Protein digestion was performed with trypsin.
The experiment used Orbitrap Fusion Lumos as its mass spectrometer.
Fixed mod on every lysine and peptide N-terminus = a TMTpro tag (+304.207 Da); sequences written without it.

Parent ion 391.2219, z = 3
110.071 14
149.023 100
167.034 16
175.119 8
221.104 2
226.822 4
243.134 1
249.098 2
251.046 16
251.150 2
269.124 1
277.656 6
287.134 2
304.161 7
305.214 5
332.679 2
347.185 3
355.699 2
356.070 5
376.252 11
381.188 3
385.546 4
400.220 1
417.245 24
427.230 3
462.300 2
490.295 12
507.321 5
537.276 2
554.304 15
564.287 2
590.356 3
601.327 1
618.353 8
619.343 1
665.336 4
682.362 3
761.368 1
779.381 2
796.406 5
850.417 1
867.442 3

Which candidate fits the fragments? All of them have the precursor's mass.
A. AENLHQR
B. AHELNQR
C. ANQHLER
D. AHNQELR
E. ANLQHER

Select C (ANQHLER). Tally of matched b and y ions: 4 for A, 3 for B, 10 for C, 4 for D and 6 for E.

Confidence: high, 99%
Fragment matches: {"imm H": 110.071, "y1": 175.119, "internal-LE": 243.134, "internal-HL": 251.150, "y4^2": 277.656, "y2-17": 287.134, "y2": 304.161, "intact tag": 305.214, "y5-18^2": 332.679, "b1": 376.252, "p-17^3": 385.546, "y3-17": 400.220, "y3": 417.245, "a2": 462.300, "b2": 490.295, "y4-17": 537.276, "y4": 554.304, "a3": 590.356, "b3-17": 601.327, "b3": 618.353, "y5-17": 665.336, "y5": 682.362, "y6-17": 779.381, "y6": 796.406}